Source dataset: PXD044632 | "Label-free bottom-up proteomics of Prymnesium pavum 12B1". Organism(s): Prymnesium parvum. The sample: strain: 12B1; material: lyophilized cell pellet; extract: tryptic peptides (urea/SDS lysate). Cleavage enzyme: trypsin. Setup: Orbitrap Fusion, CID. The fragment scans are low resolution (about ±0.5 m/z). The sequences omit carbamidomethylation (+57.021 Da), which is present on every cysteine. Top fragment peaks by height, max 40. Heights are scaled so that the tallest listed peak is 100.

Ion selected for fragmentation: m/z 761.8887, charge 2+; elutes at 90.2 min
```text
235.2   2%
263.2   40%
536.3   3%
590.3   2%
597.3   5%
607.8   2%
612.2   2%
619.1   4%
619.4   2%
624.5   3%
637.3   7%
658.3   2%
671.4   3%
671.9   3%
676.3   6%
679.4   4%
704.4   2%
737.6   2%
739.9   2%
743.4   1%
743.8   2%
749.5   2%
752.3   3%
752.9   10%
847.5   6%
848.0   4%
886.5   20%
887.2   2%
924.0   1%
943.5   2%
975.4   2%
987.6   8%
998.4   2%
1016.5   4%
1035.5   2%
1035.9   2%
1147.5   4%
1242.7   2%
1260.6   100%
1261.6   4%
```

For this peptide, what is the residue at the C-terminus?
Phenylalanine (F)

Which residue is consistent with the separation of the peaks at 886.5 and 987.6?
A difference of 101.1 is observed; it matches threonine (T), residue mass 101.0.

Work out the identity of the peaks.
| m/z | ion |
|---|---|
| 676.3 | y6 |
| 886.5 | y8 |
| 987.6 | y9 |
| 1260.6 | y12 |
| 536.3 | b5 |
| 637.3 | b6 |
| 847.5 | b8 |
| 1147.5 | b11 |
| 679.4 | b13^2 |
| 671.4 | y13-18^2 |
| 619.4 | b6-18 |
| 235.2 | a2 |
| 263.2 | y2 or b2 |
| 752.9 | parent-18^2 |
| 1261.6 | y12 13C |

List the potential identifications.
* YVSDATPIKGDIPF (99%)